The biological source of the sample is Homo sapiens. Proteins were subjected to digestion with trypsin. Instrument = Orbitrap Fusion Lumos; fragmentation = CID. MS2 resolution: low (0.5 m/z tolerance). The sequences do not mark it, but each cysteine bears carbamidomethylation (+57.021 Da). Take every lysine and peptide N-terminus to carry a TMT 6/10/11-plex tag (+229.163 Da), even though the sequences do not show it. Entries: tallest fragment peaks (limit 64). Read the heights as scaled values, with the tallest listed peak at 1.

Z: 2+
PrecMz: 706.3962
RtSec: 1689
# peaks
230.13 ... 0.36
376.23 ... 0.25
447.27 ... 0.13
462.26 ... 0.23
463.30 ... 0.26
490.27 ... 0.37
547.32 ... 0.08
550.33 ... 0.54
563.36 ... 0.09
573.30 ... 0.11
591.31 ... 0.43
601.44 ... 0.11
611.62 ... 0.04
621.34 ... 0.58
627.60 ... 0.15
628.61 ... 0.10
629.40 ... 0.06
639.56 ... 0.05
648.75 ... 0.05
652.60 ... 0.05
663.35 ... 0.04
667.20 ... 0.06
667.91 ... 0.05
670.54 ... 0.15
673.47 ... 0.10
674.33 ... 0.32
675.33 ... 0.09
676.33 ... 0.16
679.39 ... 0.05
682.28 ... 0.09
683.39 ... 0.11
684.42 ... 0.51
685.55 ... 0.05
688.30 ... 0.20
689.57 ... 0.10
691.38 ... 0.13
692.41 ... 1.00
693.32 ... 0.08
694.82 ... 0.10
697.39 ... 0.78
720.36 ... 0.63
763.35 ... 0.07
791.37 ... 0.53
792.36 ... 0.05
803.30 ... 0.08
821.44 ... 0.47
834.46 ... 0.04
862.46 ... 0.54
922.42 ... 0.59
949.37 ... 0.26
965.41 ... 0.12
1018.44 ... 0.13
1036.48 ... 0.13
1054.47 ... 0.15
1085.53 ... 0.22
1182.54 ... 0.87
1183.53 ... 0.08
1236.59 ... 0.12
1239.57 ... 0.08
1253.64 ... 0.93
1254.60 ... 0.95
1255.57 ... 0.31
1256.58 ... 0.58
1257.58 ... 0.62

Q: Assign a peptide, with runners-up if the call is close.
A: PYTEAASSK
How sure: 99%

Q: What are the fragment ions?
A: 376.23 is y1, 463.30 is y2, 550.33 is y3, 621.34 is y4, 692.41 is y5, 821.44 is y6, 922.42 is y7, 1085.53 is y8, 490.27 is b2, 591.31 is b3, 720.36 is b4, 791.37 is b5, 862.46 is b6, 949.37 is b7, 1036.48 is b8, 803.30 is y6-H2O, 573.30 is b3-H2O, 1018.44 is b8-H2O, 462.26 is a2, 563.36 is a3, 763.35 is a5, 834.46 is a6, 697.39 is precursor-H2O²⁺, 693.32 is y5 isotope, 792.36 is b5 isotope

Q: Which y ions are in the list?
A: y1, y2, y3, y4, y5, y6, y7 and y8.

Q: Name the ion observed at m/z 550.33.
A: The ion y3 gives the peak at m/z 550.33; it corresponds to the last 3 residues (SSK), charge 1+.

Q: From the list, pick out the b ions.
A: b2, b3, b4, b5, b6, b7 and b8.

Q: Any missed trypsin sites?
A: There are none.